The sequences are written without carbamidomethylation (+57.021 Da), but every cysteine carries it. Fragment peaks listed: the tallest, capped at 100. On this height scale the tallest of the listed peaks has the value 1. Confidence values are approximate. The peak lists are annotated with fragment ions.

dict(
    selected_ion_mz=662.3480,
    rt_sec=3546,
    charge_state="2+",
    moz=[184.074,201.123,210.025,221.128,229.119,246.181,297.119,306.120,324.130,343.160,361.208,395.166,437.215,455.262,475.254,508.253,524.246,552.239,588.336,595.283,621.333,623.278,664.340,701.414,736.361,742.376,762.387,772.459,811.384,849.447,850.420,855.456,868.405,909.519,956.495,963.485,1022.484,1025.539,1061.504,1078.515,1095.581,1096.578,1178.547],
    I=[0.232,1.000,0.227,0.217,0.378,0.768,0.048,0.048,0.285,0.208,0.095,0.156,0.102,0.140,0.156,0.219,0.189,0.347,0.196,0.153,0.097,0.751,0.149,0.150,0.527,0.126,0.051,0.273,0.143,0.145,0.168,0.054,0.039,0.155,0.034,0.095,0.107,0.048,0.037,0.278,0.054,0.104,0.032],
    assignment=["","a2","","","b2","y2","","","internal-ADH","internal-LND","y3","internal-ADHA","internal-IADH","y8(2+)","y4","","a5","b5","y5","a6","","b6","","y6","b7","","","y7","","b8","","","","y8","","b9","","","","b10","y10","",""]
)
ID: DIADHAILNDVK - 0.99
Mods: none
Chemical formula: C57H94N16O20
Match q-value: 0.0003
Organism: Salmo salar
Observed mass: 1322.681 Da
Order taken from the database: D1-I2, A3-D4, V11-K12

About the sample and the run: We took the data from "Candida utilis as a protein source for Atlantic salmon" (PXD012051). Sample species: Salmo salar. Conditions of this sample: material: blood plasma. Digestion was done with trypsin. Mass spectrometer: Q Exactive.